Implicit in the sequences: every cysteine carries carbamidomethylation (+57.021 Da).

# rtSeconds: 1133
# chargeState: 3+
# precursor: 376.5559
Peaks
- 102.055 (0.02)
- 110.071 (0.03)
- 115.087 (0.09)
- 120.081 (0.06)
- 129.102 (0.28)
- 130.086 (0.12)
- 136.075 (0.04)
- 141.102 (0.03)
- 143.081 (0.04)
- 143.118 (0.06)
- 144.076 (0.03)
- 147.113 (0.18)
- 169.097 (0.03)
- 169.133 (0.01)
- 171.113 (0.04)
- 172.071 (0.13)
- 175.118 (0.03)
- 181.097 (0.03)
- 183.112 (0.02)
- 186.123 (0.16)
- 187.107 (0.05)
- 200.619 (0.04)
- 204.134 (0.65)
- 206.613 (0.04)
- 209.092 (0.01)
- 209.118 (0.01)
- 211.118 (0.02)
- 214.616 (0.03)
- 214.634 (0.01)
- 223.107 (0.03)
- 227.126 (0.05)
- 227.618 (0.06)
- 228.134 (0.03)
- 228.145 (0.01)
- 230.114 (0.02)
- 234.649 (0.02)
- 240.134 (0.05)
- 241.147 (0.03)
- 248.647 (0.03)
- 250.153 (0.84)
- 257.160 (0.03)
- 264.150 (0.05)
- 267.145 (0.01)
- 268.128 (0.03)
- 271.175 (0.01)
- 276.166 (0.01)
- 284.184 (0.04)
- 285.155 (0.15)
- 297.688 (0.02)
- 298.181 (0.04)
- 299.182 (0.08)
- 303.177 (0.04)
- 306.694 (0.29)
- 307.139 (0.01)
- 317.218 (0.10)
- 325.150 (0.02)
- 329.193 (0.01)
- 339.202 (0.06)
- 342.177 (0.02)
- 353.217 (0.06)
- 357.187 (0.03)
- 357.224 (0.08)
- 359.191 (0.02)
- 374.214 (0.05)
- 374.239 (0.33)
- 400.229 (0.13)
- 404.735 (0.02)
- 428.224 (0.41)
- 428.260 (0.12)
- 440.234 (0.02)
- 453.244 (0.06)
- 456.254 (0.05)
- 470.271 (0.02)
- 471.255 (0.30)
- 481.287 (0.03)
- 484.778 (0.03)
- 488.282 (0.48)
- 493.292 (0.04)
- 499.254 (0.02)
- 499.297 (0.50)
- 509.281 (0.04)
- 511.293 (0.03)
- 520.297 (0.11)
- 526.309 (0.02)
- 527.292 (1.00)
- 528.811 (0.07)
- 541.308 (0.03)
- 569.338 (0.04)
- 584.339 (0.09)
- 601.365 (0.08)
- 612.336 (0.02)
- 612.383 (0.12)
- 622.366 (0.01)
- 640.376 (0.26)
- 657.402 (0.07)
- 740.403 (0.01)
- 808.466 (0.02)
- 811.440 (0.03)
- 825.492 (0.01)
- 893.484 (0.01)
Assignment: AAREVLNGLGK, almost certain
Mass error: +0.0 ppm | Matched intensity: 69% | Bond coverage: 10 of 10 | Species: Homo sapiens | Residues the ladder does not order: none
Fragment annotation:
102.055	imm(E)
115.087	a2
129.102	y1-H2O
130.086	y1-NH3
143.081	b2
143.118	internal GL-CO
144.076	internal NG-CO
147.113	y1
171.113	internal GL
172.071	internal NG
186.123	y2-H2O
187.107	y2-NH3
204.134	y2
214.616	b4++
228.134	internal LN
228.145	internal AR
264.150	b5++
285.155	internal LNG
299.182	b3
317.218	y3
342.177	internal NGLG
357.187	internal ARE
374.239	y4
400.229	a4
428.224	b4
456.254	internal AREV
471.255	y5-NH3
484.778	y9-NH3++
488.282	y5
493.292	y9++
499.297	a5
509.281	b5-H2O
520.297	y10-NH3++
527.292	b5
528.811	y10++
584.339	y6-NH3
601.365	y6
612.383	a6
622.366	b6-H2O
640.376	b6
811.440	b8

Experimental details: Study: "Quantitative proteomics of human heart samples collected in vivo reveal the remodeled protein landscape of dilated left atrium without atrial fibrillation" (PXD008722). The sample analysed here came from Homo sapiens. Sample details: material: right atrium biopsy; clinical group: mitral valve regurgitation; fraction: 4. The proteins were cleaved with trypsin. These are HCD spectra acquired on Q Exactive.